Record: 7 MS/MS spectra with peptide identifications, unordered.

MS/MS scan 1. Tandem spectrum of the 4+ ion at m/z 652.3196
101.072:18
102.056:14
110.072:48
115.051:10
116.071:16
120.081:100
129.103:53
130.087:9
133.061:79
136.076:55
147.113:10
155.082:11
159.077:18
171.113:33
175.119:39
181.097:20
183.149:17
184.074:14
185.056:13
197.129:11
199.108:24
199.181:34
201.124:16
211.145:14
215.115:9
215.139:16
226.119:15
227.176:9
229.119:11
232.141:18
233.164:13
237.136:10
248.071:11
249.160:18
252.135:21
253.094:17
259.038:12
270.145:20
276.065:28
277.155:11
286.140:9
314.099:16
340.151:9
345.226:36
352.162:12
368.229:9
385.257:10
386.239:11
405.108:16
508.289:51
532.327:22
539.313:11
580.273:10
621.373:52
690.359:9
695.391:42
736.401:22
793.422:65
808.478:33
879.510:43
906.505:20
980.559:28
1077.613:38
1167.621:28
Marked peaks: F immonium (120.081); y7 (793.422); Y immonium (136.076); y5 (621.373); y4 (508.289); H immonium (110.072); y1 (175.119); y3 (345.226); b2 (276.065); y11 (1167.621); y6 (736.401); y8 (906.505); y2 (232.141); b3 (405.108); E immonium (102.056); int DVH (352.162); a2 (248.071); int IGD (286.140); y2-17 (215.115)
Top candidate: DC[+57.0215]EIDVHDIDKVGGFIGDLYIGR
Est. probability: 99%
Calculated mass: 2605.2483 Da; Precursor mass error: +0.4 ppm; Bond coverage: 11 of 22

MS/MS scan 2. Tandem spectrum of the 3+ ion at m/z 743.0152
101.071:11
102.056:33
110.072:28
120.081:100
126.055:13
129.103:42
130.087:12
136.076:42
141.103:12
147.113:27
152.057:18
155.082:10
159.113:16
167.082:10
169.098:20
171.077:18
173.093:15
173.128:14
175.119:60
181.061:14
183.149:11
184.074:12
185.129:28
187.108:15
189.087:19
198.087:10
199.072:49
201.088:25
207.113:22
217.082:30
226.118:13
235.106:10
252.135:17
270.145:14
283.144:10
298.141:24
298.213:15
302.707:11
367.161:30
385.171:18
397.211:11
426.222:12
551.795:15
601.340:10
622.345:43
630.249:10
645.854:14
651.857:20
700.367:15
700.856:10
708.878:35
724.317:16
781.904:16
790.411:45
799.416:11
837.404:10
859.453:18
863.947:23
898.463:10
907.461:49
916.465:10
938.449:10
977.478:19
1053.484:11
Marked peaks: F immonium (120.081); y1 (175.119); b2-18 (199.072); y17-98^2+ (907.461); y15-98^2+ (790.411); y6 (622.345); Y immonium (136.076); y14-98^2+ (708.878); a1 (102.056); b2 (217.082); H immonium (110.072); b3-18 (298.141); y16-98^2+ (863.947); int SF-28 (207.113); y13-98^2+ (651.857); int PA (169.098); a2 (189.087); y9-98 (859.453); b4-18 (385.171); int SV-28 (159.113); y11-98^2+ (551.795); int SV (187.108); int PA-28 (141.103); y4 (426.222); int SF (235.106); y13^2+ (700.856); y12-98^2+ (601.340)
Top candidate: ESVSFYNTVSRPAS[+79.9663]PVGGHR
Est. probability: 98%
Calculated mass: 2226.0219 Da; Precursor mass error: +0.8 ppm; Bond coverage: 5 of 19

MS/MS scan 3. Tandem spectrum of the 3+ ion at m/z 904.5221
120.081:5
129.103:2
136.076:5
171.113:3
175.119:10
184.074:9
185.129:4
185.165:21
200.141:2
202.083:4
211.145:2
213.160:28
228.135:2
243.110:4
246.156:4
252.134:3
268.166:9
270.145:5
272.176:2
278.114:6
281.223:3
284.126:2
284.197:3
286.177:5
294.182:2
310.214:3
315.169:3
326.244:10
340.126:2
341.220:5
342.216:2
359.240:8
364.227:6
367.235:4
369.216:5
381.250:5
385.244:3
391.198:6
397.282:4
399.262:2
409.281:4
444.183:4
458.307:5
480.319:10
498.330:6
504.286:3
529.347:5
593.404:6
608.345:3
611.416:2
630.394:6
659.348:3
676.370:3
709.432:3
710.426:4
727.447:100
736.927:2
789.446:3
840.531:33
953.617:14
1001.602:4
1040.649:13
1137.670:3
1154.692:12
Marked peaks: y7 (727.447); y8 (840.531); b2 (213.160); a2 (185.165); y9 (953.617); y10 (1040.649); y11 (1154.692); y1 (175.119); b3 (326.244); b5-18 (480.319); int IAT-18 (268.166); y3 (359.240); y6 (630.394); int YN (278.114); int LYN (391.198); b6-18 (593.404); y7^2+ (364.227); b5 (498.330); int PTAV (369.216); int NLL (341.220); y5 (529.347); Y immonium (136.076); int IAT (286.177); y4 (458.307); int PTA (270.145); y2 (246.156); int IA (185.129); int SN (202.083); b9 (1001.602); b4 (397.282); y7-17 (710.426); int NQ (243.110); int SNNQ (444.183); int VIA (284.197); int PTA-18 (252.134); int VIAT (385.244); int LSN (315.169); int AV (171.113); int LYNL (504.286); y7-18 (709.432); y11-17 (1137.670); int NL (228.135); int IATL (399.262); int NL-28 (200.141); int LP (211.145); b6 (611.416); y3-17 (342.216)
Top candidate: LVIATLYNLLSNNQNSLLPTAVLAR
Est. probability: 99%
Calculated mass: 2710.5382 Da; Precursor mass error: +2.3 ppm; Bond coverage: 17 of 24

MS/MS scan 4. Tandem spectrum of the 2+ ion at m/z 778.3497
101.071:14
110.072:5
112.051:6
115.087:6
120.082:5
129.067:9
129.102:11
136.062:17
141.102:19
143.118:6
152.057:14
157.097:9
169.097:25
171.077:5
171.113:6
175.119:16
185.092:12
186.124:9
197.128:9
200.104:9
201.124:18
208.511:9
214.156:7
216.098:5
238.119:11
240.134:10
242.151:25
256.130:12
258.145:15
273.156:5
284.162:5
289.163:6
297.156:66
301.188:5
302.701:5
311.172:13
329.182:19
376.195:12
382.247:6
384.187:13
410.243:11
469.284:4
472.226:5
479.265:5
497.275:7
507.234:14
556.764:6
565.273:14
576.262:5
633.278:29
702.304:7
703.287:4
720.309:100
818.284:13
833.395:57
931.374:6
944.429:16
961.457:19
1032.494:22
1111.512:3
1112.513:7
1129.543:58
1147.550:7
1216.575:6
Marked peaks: y7-98 (720.309); int PAQ (297.156); y11-98 (1129.543); y8-98 (833.395); y6-98 (633.278); b3 (242.151); int PA (169.097); y10-98 (1032.494); b4 (329.182); int PA-28 (141.102); y9-98 (961.457); int LS (201.124); y1 (175.119); int GLS (258.145); y11-98^2+ (565.273); y4 (507.234); a2 (101.071); int SPAQ (384.187); b4-18 (311.172); y7 (818.284); int SPA (256.130); y3 (376.195); int SP (185.092); int PAQI (410.243); int SPA-18 (238.119); int GLS-18 (240.134); int AQ (200.104); int SP-28 (157.097); b2 (129.067); b6 (497.275); a3 (214.156); int GL (171.113); y12-98 (1216.575); int GL-28 (143.118); y8 (931.374); y2 (289.163); a4 (301.188); y5-98 (576.262); b6-18 (479.265)
Top candidate: AGLSPAQISGS[+79.9663]MSNR
Est. probability: 98%
Calculated mass: 1554.6862 Da; Precursor mass error: -0.8 ppm; Bond coverage: 10 of 14

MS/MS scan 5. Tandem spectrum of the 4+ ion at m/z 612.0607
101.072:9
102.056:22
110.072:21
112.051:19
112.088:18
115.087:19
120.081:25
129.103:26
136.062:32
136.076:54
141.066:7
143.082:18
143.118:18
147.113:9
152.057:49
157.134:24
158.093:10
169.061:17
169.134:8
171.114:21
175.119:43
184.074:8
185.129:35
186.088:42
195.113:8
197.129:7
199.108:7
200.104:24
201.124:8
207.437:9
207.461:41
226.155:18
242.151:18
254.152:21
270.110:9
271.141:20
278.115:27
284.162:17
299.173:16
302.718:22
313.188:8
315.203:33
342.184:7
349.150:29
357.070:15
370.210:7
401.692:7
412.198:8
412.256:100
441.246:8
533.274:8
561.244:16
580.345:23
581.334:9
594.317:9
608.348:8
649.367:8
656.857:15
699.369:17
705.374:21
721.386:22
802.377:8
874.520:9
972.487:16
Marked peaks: y4 (412.256); Y immonium (136.076); y3 (315.203); b3 (349.150); b2 (278.115); y1-18 (129.103); y6 (580.345); E immonium (102.056); int AQA (271.141); y5^2+ (242.151); int NAL (299.173); y9 (972.487); int PKS[+79.9663]PA (561.244); y9-98 (874.520); y1 (147.113); Q immonium (101.072); y13-98^2+ (608.348); y2-17 (201.124); int AAAV (313.188); b5 (533.274); y7-98 (649.367); b8-18 (802.377); int NALA (370.210)
Top candidate: YNALAAESAAAVAQAAPKS[+79.9663]PAPPAK
Est. probability: 90%
Calculated mass: 2444.2101 Da; Precursor mass error: +1.5 ppm; Bond coverage: 9 of 24

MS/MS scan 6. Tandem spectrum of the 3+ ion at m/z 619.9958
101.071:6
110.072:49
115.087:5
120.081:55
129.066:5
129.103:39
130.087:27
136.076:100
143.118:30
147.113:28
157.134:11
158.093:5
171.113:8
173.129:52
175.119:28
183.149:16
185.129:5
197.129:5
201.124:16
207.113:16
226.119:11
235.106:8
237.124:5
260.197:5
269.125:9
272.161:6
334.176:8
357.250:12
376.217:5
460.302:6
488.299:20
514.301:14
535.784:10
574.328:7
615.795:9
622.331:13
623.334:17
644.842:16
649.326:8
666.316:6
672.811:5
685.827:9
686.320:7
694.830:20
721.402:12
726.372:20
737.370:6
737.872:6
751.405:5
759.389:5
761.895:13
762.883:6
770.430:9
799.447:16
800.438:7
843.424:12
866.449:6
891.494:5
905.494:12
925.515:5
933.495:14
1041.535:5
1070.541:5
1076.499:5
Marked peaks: Y immonium (136.076); F immonium (120.081); H immonium (110.072); y1-18 (129.103); int GL-28 (143.118); y1 (147.113); y1-17 (130.087); b4 (488.299); b12^2+ (694.830); b8 (933.495); a8 (905.494); y3 (357.250); int PQ (226.119); int AL-28 (157.134); b9^2+ (535.784); b7 (770.430); b12-18^2+ (685.827); b10^2+ (615.795); int GL (171.113); b12-17^2+ (686.320); b11^2+ (666.316); a4 (460.302); int TGL (272.161); Q immonium (101.071); int AL (185.129); y13^2+ (759.389); y2 (260.197)
Top candidate: RALFPQGYHC[+57.0215]TGLPIK
Est. probability: 99%
Calculated mass: 1856.9720 Da; Precursor mass error: -3.4 ppm; Bond coverage: 11 of 15

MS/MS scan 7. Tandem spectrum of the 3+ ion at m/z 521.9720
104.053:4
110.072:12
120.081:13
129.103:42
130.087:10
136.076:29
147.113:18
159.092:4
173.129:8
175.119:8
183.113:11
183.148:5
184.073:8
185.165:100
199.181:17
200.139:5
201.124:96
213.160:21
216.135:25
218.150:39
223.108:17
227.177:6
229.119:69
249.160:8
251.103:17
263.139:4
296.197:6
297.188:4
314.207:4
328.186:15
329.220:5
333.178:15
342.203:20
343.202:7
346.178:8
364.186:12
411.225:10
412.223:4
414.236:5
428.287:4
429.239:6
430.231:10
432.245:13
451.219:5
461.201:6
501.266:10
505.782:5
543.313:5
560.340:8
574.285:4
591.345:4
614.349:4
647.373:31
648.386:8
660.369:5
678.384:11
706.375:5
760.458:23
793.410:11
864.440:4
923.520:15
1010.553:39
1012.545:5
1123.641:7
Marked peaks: a2 (185.165); y2-17 (201.124); int LD (229.119); y1-18 (129.103); y9 (1010.553); y2 (218.150); y6 (647.373); Y immonium (136.076); int SK (216.135); y7 (760.458); b2 (213.160); int LDL (342.203); y1 (147.113); int LI-28 (199.181); int SY-28 (223.108); int SY (251.103); y3 (333.178); b3 (328.186); y8 (923.520); y4 (432.245); int ISY (364.186); int SKVD (430.231); y1-17 (130.087); y5 (560.340); int ISY-18 (346.178); y10 (1123.641); int LIS-18 (296.197); int LI (227.177); y9^2+ (505.782); int SYIS (451.219); y5-17 (543.313); y4-18 (414.236); y2-18 (200.139); int ISK (329.220); int ISKV (428.287); int LIS (314.207)
Top candidate: VLDLISYISKVDAK
Est. probability: 99%
Calculated mass: 1562.8920 Da; Precursor mass error: +1.4 ppm; Bond coverage: 12 of 13

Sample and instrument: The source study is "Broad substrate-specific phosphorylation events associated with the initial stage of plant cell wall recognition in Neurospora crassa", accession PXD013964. The sample was taken from Neurospora crassa. Cleavage enzyme: trypsin. The instrument used was Q Exactive.